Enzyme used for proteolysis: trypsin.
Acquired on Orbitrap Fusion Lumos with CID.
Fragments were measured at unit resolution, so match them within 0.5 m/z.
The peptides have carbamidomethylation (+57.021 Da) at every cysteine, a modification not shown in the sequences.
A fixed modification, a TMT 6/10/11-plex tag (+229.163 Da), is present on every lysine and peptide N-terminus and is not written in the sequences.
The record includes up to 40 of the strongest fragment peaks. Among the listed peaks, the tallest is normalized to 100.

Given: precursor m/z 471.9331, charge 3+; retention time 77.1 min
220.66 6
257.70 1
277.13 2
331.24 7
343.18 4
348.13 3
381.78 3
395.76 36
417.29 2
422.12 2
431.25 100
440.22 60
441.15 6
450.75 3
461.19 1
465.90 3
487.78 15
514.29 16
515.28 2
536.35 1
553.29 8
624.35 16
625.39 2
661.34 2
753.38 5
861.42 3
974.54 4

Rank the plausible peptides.
FHFEALPPAR
Assignment confidence: 99%
Lower-ranked matches: none found

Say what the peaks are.
220.66 y4 2+, 277.13 y5 2+, 331.24 b3 2+, 343.18 y3, 395.76 b4 2+, 431.25 b5 2+, 440.22 y4, 441.15 y4 isotope, 450.75 y8 2+, 465.90 precursor-H2O 3+, 487.78 b6 2+, 514.29 b2, 515.28 b2 isotope, 553.29 y5, 624.35 y6, 625.39 y6 isotope, 661.34 b3, 753.38 y7, 861.42 b5, 974.54 b6